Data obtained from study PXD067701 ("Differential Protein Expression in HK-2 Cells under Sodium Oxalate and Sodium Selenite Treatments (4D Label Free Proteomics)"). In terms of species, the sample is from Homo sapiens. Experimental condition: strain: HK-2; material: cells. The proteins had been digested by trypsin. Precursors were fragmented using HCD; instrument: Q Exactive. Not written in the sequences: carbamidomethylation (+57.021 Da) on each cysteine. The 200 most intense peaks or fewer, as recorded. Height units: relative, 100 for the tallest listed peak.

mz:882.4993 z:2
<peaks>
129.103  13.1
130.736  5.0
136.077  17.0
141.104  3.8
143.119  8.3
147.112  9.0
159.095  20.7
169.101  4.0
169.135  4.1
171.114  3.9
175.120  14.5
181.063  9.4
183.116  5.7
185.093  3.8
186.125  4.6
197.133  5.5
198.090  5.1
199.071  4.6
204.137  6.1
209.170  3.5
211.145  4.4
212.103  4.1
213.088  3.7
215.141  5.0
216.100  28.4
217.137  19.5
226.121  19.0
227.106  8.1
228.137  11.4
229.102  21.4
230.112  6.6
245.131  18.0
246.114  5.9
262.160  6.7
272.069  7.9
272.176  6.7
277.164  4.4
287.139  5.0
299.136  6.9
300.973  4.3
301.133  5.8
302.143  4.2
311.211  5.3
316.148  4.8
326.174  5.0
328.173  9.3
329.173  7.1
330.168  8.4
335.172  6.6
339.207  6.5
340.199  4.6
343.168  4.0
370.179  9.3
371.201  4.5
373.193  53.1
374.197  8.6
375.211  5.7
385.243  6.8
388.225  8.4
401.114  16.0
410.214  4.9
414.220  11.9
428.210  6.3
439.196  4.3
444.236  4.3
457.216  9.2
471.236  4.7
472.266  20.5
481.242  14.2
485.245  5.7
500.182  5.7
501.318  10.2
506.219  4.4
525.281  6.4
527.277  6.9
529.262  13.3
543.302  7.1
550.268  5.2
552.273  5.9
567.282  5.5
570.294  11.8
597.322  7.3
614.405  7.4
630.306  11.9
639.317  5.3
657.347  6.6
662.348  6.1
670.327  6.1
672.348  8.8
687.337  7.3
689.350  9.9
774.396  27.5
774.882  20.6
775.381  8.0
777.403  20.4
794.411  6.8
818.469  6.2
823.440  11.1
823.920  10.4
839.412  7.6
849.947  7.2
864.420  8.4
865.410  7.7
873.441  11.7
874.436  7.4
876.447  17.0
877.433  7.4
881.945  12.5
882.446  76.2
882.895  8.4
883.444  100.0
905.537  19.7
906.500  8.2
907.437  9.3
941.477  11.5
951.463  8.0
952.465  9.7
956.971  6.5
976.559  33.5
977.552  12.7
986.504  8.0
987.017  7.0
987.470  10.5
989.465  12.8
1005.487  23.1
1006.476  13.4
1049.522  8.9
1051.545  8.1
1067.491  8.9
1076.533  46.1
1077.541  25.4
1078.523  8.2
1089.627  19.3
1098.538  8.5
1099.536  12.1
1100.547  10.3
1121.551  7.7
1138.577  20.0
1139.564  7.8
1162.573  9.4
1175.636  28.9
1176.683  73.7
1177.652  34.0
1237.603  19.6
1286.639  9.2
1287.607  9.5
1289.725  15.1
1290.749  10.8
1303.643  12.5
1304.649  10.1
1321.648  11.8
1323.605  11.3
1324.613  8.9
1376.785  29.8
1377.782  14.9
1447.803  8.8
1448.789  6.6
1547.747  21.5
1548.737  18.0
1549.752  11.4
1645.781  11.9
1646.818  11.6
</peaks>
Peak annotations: 175.120 (y1+ +R), 388.225 (y3+ +NV), 501.318 (y4+ +I), 614.405 (y5+ +L), 905.537 (y7+ +QY), 976.559 (y8+ +A), 1089.627 (y9+ +L), 1176.683 (y10+ +S), 1376.785 (y12+ +SI), 1447.803 (y13+ +A), 246.114 (b3+ +TGS), 371.201 (y3-NH3+), 823.440 (y16-NH3++), 299.136 (b4-H2O+), 370.179 (b5-H2O+), 570.294 (b7-H2O+), 198.090 (GSA-H2O internal), 216.100 (GSA internal), 385.243 (ISLA internal), 136.077 (Imm-Y), 1377.782 (y12+ M+1)
Leading candidate: TGSAASISLAQYLINVR
Reliability: 98%
Error: +14.9 ppm